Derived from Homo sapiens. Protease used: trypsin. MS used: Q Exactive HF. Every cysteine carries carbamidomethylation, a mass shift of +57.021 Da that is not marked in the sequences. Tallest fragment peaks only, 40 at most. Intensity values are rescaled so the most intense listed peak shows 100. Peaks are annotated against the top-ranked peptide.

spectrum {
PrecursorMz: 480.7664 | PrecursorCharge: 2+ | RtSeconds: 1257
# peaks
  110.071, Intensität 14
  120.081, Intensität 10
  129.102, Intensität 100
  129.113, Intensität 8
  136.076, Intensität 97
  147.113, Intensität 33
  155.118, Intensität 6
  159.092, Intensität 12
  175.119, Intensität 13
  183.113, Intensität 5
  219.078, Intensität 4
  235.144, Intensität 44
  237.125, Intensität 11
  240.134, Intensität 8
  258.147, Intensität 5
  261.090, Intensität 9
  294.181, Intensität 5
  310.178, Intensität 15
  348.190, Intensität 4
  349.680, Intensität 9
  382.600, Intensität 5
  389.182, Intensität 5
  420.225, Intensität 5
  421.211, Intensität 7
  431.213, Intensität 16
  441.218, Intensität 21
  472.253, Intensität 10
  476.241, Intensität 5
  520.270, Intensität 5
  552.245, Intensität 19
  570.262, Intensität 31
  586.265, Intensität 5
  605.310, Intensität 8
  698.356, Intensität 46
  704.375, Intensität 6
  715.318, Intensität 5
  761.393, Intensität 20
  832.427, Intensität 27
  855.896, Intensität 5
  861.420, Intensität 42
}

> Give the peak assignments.
129.102: y1-H2O
147.113: y1
832.427: y8
761.393: y7
159.092: imm. W
472.253: precursor-NH3++
240.134: b3-NH3
605.310: y5
704.375: y6
420.225: y3
183.113: b2-NH3

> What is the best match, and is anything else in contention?
KAGVGQSWK, probability 99%

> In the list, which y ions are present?
y1, y3, y5, y6, y7 and y8.